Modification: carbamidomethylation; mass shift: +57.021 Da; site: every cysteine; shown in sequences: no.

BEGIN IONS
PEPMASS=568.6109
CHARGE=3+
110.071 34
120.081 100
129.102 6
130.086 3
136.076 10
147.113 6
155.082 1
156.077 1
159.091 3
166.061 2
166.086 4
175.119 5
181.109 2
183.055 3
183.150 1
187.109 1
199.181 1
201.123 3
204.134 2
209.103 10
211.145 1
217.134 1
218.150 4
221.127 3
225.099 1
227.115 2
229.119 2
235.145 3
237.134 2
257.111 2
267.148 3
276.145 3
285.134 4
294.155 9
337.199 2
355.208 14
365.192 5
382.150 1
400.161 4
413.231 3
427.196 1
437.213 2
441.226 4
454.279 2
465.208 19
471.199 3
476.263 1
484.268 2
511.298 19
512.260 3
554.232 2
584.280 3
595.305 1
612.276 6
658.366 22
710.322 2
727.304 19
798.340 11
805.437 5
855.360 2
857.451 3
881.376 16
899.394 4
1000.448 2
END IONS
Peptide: (+27.99)-DLAHFDATFFGVHAK
Match probability: 80%
Annotated peaks:
imm. H 110.07
imm. F 120.08
y1-H2O 129.10
y1-NH3 130.09
y1 147.11
AH-CO internal 181.11
y2-NH3 201.12
AH internal 209.10
y2 218.15
a2 229.12
VH internal 237.13
b2 257.11
HF internal 285.13
GVH internal 294.16
y3-H2O 337.20
y3 355.21
GVHA internal 365.19
HFD internal 400.16
a4 437.21
FGVH internal 441.23
y4 454.28
b4 465.21
AHFD internal 471.20
y5 511.30
a5 584.28
b5 612.28
y6 658.37
b6 727.30
b7 798.34
y7 805.44
b8-H2O 881.38
b8 899.39

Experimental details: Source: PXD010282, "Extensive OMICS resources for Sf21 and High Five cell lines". Organisms in this study: Spodoptera frugiperda and Trichoplusia ni. Conditions of this sample: strain: Sf21; material: cells; extract: tryptic peptides, high pH reversed-phase prefractionated; method: MaxQuant Andromeda peak list, HCD FTMS. The enzyme used for digestion was trypsin. Peaks come from MaxQuant's processed lists, in which most multiply charged fragments are given as 1+.